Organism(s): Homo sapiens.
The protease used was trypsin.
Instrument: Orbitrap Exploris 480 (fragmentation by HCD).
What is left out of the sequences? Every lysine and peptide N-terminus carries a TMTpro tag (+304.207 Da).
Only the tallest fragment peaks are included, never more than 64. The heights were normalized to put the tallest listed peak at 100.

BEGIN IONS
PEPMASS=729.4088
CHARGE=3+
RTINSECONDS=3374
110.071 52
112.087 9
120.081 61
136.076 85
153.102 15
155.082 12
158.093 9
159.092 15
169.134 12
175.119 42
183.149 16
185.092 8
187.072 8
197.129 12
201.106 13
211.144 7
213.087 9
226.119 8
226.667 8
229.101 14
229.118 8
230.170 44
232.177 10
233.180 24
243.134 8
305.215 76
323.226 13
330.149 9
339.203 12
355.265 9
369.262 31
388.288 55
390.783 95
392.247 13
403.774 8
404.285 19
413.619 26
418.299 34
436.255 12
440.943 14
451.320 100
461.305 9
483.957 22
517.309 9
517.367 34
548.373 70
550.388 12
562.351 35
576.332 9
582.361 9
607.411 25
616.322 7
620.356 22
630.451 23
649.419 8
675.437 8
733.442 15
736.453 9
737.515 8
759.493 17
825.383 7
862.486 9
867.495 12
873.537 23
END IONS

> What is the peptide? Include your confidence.
LVLENYSDAPMTPK (near certain)

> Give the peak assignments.
* 136.076 = immonium Y
* 305.215 = intact tag
* 330.149 = PMT internal
* 418.299 = b1
* 451.320 = y1
* 517.367 = b2
* 548.373 = y2
* 630.451 = b3
* 649.419 = y3
* 759.493 = b4
* 873.537 = b5

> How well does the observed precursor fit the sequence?
That is an error of +4.4 ppm, since the calculated m/z is 729.4056.

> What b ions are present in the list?
b1, b2, b3, b4 and b5.

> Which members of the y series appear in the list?
y1, y2 and y3.